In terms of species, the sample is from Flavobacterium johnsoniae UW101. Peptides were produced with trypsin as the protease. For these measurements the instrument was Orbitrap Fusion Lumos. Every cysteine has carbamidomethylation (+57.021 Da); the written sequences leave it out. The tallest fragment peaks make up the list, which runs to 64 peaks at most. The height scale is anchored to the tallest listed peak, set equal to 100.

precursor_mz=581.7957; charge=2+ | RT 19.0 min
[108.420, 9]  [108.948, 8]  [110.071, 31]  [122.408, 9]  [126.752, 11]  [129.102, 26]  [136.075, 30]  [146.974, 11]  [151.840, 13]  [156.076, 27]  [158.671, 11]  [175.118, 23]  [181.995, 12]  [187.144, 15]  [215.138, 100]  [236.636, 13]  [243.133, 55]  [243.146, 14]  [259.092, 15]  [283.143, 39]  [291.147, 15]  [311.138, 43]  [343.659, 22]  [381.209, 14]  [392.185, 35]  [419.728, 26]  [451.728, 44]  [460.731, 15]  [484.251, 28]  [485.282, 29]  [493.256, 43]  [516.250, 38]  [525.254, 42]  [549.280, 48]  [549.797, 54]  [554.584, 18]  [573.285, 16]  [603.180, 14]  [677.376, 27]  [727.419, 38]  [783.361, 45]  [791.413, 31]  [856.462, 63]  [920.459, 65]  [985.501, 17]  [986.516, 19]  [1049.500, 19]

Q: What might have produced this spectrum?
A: IEENKNM(+15.99)IR [high]

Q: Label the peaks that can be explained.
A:
m/z 175.118: y1
m/z 215.138: a2
m/z 243.133: b2
m/z 451.728: y7-H2O^2+
m/z 460.731: y7^2+
m/z 485.282: y4-CH4SO
m/z 493.256: y8-CH4SO^2+
m/z 516.250: y8-H2O^2+
m/z 525.254: y8^2+
m/z 549.280: y4
m/z 549.797: parent-CH4SO^2+
m/z 573.285: parent-NH3^2+
m/z 677.376: y5
m/z 727.419: y6-CH4SO
m/z 791.413: y6
m/z 856.462: y7-CH4SO
m/z 920.459: y7
m/z 985.501: y8-CH4SO
m/z 1049.500: y8

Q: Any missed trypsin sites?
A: 1, namely after K5.

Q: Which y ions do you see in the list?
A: y1, y4, y5, y6, y7 and y8.